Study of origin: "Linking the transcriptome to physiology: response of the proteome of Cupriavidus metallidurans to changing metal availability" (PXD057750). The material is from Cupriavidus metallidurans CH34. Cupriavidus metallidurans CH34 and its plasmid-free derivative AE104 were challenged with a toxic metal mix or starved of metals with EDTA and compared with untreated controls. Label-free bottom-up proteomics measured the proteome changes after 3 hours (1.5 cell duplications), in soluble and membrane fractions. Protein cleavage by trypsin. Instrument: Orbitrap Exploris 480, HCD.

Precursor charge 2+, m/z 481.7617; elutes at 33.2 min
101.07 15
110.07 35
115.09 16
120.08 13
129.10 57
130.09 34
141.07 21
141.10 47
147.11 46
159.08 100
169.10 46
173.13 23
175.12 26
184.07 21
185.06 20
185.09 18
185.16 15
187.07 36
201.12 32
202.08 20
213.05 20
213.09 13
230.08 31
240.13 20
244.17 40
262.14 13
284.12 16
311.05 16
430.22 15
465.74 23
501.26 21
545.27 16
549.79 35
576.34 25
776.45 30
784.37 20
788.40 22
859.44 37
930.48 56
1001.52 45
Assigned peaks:
159.08,a2
129.10,y1-H2O
147.11,y1
187.07,b2
130.09,y1-NH3
776.45,y7
576.34,y5
Peptide matches:
1) DASLNTTIK [0.90]
Elemental formula: C40H71N11O16
Matched intensity: 28%
Bond coverage: 3 of 8
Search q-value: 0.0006
From protein: Fused heptose 7-phosphate kinase heptose 1-phosphate adenyltransferase (rfaE, Q1LQG3)
Protein positions: 101-109
Precursor neutral mass: 961.509 Da
Order not shown by the fragments: D1-A2, S3-L4, N5-I8
Likely interfering peptide: NDDPAAASRPWDK, charge 3, m/z 481.56; its peaks: b2 230.08, y2 262.14, y4 545.27, y6 788.40, y7 859.44, y8 930.48, y9 1001.52